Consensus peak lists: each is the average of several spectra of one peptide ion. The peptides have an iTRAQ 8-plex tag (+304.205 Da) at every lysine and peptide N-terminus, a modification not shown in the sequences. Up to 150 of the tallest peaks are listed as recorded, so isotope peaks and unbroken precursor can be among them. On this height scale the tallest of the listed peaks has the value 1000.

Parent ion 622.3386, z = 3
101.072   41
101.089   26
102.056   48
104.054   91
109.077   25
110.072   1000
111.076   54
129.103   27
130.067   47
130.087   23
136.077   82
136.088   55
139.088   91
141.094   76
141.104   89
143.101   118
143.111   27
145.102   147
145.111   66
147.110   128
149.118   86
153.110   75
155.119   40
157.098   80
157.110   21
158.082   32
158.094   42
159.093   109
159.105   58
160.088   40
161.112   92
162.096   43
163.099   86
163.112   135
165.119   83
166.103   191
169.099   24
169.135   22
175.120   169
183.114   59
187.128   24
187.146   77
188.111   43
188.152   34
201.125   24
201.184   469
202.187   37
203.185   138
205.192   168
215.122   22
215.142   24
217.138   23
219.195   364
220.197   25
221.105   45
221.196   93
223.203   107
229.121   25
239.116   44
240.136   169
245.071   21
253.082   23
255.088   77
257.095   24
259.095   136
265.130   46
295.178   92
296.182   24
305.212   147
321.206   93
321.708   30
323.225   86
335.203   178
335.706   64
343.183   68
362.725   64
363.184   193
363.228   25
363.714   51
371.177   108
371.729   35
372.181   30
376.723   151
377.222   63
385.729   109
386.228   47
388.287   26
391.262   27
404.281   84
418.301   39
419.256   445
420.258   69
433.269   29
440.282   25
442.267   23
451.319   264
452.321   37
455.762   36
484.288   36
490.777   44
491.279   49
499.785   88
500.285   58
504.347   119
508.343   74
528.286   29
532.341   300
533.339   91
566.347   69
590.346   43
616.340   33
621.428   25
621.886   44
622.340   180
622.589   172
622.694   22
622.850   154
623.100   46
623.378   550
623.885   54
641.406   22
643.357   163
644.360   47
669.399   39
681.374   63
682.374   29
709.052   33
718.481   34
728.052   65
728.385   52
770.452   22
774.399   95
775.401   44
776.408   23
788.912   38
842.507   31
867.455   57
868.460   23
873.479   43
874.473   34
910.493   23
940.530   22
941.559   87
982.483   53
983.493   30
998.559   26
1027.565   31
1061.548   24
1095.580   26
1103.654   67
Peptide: NIHTLDWDDK
Reliability: 0.99
Calculated mass: 1863.9940 Da
Intensity explained: 34%
Cleavages seen: 9 of 9
From protein: Glycerol kinase (glpK, P0A6F3)
Position in protein: 194-203
Species: Escherichia coli
Order not shown by the fragments: none
Fragment matches: 110.07 H immonium, 111.08 H immonium 13C, 159.09 W immonium, 305.21 intact tag, 335.20 b3^2, 335.71 b3^2 13C, 376.72 b4-18^2, 377.22 b4-18^2 13C, 385.73 b4^2, 386.23 b4^2 13C, 391.26 a1, 419.26 b1, 420.26 b1 13C, 433.27 b5-18^2, 442.27 b5^2, 451.32 y1, 452.32 y1 13C, 490.78 b6-18^2, 491.28 b6-18^2 13C, 499.79 b6^2, 500.29 b6^2 13C, 504.35 a2, 532.34 b2, 533.34 b2 13C, 566.35 y2, 616.34 prec-18^3, 622.34 prec^3, 641.41 a3, 669.40 b3, 681.37 y3, 682.37 y3 13C, 770.45 b4, 867.46 y4, 868.46 y4 13C, 982.48 y5, 983.49 y5 13C, 998.56 b6

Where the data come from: Derived from Escherichia coli. Fragmentation technique: HCD.